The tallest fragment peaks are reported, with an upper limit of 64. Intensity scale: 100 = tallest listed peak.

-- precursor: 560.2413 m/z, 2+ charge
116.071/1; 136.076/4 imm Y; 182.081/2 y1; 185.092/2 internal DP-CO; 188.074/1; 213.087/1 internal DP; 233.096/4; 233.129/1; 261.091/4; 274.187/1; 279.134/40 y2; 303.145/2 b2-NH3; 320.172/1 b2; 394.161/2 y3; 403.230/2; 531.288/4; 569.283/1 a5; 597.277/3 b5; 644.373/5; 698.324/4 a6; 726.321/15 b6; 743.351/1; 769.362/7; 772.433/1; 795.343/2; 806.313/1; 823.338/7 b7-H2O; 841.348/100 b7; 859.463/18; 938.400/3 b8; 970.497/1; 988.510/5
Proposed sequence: YRGGYEDPY
Confidence: near certain
Modifications: none
Calculated mass: 1118.4669 Da
Intensity explained: 76%
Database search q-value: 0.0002
Stretches of unproven order: Y1-R2, G3-Y5
Likely also present: MESQLQERV (2+, m/z 560.28): 261.091 b2 | 274.187 y2 | 403.230 y3 | 531.288 y4 | 644.373 y5 | 772.433 y6 | 859.463 y7 | 988.510 y8

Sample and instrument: Species: Homo sapiens. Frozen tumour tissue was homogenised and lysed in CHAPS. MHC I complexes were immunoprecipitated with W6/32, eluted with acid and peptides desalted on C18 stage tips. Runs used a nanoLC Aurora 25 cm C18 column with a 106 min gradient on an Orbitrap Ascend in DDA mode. Conditions of this sample: material: primary tumor tissue (large intestine); clinical group: mucinous adenocarcinoma; extract: HLA class I peptides (W6/32 immunoprecipitation). No protease step here; the peptides were measured undigested. MS used: Orbitrap Ascend.